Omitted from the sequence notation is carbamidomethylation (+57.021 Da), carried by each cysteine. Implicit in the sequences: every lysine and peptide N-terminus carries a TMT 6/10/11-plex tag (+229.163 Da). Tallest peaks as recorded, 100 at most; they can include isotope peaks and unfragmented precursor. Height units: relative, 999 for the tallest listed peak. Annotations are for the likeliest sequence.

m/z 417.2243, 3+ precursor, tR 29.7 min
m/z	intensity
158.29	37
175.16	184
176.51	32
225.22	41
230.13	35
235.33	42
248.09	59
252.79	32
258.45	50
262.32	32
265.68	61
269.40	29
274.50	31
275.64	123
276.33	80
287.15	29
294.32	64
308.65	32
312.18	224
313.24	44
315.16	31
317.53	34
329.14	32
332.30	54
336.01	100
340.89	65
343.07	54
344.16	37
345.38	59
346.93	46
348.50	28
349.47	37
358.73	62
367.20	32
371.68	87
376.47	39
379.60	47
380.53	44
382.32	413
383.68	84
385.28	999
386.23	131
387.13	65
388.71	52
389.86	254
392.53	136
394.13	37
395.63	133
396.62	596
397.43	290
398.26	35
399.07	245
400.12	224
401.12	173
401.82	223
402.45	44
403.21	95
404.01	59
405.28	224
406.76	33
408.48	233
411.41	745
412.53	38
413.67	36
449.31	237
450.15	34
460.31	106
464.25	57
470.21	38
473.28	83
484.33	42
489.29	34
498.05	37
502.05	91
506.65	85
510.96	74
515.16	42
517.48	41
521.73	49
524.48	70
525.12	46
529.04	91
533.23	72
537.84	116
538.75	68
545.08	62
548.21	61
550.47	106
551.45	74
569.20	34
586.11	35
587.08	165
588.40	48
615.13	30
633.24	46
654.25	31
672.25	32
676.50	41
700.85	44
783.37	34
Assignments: 175.16 -> y1+ +R | 312.18 -> y2+ +H | 449.31 -> y3+ +H | 550.47 -> y4+ +T | 275.64 -> y4++ | 287.15 -> b1+ +G | 473.28 -> b3+ +N(+0.98)A | 385.28 -> b2-NH3+ | 411.41 -> p-H2O+++ | 386.23 -> b2-NH3+ M+1 | 450.15 -> y3+ M+1
Candidate: GN(+0.98)AGGLTHHR 95%
Molecular formula: C49[13C]4H85N18[15N]O16 | Intensity explained: 29% | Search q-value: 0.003 | Protein: Large ribosomal subunit protein uL15 (PAPYR_1399, A0ABQ8UV06) | Residues: 189-198

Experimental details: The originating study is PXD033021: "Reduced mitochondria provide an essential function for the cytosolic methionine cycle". Sample from Paratrimastix pyriformis. Sample details: material: cells; tmt channels: differential centrifugation subcellular fractions (LOPIT). The digestion used trypsin. These are CID spectra acquired on Orbitrap Fusion. Expect fragment mass errors of up to 0.5 m/z.